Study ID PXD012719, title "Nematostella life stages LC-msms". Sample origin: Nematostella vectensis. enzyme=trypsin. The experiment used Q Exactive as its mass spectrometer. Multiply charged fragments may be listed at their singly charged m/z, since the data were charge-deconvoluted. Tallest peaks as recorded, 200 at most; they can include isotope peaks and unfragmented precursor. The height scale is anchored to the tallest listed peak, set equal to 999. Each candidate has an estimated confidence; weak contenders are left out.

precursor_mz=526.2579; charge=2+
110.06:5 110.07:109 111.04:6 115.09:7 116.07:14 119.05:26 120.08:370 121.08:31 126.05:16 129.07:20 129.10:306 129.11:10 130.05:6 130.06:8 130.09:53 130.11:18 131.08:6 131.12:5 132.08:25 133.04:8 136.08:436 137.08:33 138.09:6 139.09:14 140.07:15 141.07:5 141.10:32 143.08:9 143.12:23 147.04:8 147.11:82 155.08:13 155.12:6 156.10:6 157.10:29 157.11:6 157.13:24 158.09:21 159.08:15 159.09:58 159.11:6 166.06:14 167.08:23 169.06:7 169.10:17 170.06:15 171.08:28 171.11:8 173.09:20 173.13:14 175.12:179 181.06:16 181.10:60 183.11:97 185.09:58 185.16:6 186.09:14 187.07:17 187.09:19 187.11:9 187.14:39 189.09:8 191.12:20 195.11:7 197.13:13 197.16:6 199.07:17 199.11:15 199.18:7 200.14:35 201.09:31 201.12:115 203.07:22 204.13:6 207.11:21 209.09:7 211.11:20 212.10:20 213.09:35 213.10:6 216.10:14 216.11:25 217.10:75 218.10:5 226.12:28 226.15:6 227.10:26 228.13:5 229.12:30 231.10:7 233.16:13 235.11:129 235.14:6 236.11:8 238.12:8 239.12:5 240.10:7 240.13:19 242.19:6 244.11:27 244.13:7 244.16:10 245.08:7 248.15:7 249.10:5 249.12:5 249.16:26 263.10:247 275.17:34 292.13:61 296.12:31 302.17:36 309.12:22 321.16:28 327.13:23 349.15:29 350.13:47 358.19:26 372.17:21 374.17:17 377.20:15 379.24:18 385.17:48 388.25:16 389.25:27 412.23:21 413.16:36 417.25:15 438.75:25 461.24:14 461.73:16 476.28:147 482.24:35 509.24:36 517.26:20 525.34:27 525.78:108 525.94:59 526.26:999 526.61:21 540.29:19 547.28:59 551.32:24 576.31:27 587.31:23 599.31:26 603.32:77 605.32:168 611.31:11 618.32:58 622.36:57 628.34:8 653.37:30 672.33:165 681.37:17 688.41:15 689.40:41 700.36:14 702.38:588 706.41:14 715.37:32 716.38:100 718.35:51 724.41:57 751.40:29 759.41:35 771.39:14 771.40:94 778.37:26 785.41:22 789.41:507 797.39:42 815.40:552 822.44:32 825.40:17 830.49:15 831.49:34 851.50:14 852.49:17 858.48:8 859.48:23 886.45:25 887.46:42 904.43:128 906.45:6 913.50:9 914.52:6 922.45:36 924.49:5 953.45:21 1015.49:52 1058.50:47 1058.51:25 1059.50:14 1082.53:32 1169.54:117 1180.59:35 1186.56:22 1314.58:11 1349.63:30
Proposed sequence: FDSPESTIR (confidence 99%)
PTMs: none
Elemental formula: C45H70N12O17
Calculated mass: 1050.4982 Da
Share of listed intensity explained: 28%
Bond coverage: 7 of 8
From protein: cystathionine beta-synthase (NEMVEDRAFT_v1g165248, A7S1D2)
Location: 184-192
Species: Nematostella vectensis
Neutral mass: 1050.501 Da
Labelled peaks: 120.08 imm(F), 121.08 imm(F) isotope, 129.11 imm(R), 157.11 y1-H2O, 158.09 y1-NH3, 175.12 y1, 235.11 a2, 236.11 a2 isotope, 263.10 b2, 350.13 b3, 389.25 y3, 476.28 y4, 587.31 y5-H2O, 605.32 y5, 702.38 y6, 771.40 y7-H2O, 789.41 y7, 904.43 y8